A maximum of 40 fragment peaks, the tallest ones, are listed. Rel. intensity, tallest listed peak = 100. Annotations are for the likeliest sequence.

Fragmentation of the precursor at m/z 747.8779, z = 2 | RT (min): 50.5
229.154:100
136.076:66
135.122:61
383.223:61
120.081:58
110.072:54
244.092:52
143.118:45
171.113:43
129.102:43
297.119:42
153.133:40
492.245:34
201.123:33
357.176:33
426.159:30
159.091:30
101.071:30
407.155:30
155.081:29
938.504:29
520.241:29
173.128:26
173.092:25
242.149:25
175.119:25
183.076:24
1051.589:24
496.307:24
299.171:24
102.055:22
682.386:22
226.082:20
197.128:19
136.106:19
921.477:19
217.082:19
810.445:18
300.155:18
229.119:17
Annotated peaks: 153.133 (y1 +K(+6.02)) | 383.223 (y3 +TE) | 496.307 (y4 +I) | 682.386 (y5 +W) | 810.445 (y6 +Q) | 938.504 (y7 +Q) | 1051.589 (y8 +L) | 135.122 (y1-H2O) | 136.106 (y1-NH3) | 921.477 (y7-NH3) | 183.076 (b2-H2O) | 297.119 (b3-H2O) | 426.159 (b4-H2O) | 102.055 (a1) | 173.092 (a2) | 357.176 (internal NEL) | 101.071 (imm. Q) | 159.091 (imm. W)
Matches:
1) EANELQQWITEK(+6.02) (prob. 0.99)
Chemical formula: C59[13C]6H101N17O23; Calculated mass: 1493.7458 Da; Intensity explained: 41%; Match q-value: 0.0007; From protein: Spectrin alpha chain, non-erythrocytic 1 (Sptan1, P16546); Position in protein: 1099-1110; Precursor neutral mass: 1493.741 Da; Stretches of unproven order: E1-E4, T10-E11

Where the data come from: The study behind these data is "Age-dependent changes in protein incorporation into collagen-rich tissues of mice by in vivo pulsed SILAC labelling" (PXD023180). The sample was prepared from Mus musculus. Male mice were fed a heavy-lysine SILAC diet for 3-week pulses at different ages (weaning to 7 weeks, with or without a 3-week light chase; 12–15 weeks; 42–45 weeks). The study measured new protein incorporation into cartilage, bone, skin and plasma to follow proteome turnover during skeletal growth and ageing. Sample conditions: treatment: pulsed SILAC heavy lysine diet. The enzyme used for digestion was trypsin. Spectra were acquired by HCD fragmentation.